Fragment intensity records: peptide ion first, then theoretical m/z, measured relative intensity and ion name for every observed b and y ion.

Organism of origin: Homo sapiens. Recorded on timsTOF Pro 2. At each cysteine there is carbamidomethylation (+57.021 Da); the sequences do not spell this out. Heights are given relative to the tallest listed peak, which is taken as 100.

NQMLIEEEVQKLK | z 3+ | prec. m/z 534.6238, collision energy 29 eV
243.109 28 b2+
260.197 30 y2+
372.734 35 y6++
374.149 21 b3+
388.292 26 y3+
437.256 32 y7++
487.233 40 b4+
516.350 74 y4+
558.319 78 y9++
600.317 31 b5+
614.861 100 y10++
615.419 20 y5+
680.381 86 y11++
728.379 10 b12++
729.360 13 b6+
744.411 29 y12++
744.461 10 y6+
873.504 14 y7+
1002.547 45 y8+
1115.631 29 y9+

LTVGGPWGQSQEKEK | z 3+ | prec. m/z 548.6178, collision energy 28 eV
374.695 36 y6++
404.250 19 y3+
533.293 28 y4+
608.801 34 y10++
637.312 34 y11++
661.352 23 y5+
665.823 99 y12++
715.357 100 y13++
748.384 26 y6+
749.370 9 b14++
765.881 29 y14++
876.442 28 y7+
933.464 21 y8+
1119.543 21 y9+

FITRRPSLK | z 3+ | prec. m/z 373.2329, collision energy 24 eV
337.708 79 b5++
386.235 49 b6++
429.269 46 y7++
429.751 100 b7++
444.282 44 y4+
485.811 69 y8++
486.293 53 b8++
600.383 41 y5+
674.410 40 b5+